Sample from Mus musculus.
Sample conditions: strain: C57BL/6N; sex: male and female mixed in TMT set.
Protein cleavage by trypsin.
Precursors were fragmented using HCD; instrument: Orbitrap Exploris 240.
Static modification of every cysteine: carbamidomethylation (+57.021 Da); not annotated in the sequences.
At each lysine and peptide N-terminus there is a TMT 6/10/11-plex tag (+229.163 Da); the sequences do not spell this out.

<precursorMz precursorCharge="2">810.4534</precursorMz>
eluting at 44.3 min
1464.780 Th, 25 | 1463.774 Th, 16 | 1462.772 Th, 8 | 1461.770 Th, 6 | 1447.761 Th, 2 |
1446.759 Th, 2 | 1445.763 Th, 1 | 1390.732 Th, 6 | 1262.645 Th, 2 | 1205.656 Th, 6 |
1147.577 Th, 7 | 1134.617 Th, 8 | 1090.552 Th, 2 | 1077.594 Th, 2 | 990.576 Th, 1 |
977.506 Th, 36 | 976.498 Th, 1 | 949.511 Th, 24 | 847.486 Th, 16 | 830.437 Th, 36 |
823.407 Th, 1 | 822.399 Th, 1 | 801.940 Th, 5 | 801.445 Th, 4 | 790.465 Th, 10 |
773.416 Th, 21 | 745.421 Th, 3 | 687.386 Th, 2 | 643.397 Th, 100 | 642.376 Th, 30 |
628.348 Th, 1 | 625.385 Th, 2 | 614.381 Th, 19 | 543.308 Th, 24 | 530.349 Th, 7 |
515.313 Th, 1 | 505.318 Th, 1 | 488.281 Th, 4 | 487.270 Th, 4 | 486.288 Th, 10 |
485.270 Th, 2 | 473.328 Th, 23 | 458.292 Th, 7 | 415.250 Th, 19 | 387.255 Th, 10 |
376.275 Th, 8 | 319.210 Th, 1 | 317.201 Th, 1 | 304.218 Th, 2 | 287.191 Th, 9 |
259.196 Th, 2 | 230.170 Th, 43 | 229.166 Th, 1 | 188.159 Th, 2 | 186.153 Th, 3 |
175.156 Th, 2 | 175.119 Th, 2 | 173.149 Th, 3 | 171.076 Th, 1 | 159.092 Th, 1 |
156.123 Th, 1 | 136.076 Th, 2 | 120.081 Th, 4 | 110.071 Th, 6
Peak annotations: y1 +K 376.275, y2 +P 473.328, y3 +G 530.349, y4 +P(+15.99) 643.397, y5 +F 790.465, y6 +G 847.486, y8 +VM 1077.594, y9 +G 1134.617, y10 +A 1205.656, b1 +G 287.191, b2 +Q 415.250, b3 +A 486.288, b4 +G 543.308, b5 +V 642.376, b6 +M 773.416, b7 +G 830.437, b8 +F 977.506, b9 +P(+15.99) 1090.552, b10 +G 1147.577, y4-H2O 625.385, a1 259.196, a2 387.255, a3 458.292, a4 515.313, a5 614.381, a6 745.421, a8 949.511, parent-H2O^2+ 801.445, parent-NH3^2+ 801.940, internal-P(+15.99)G 171.076, immonium F 120.081, intact tag 230.170
Best hit: GQAGVMGFP(+15.99)GPK
Confidence in the match: 99%
Modified residues: oxidation on P9
Intensity explained: 81%
Observed mass: 1618.892 Da
Residues whose order the peaks leave open: none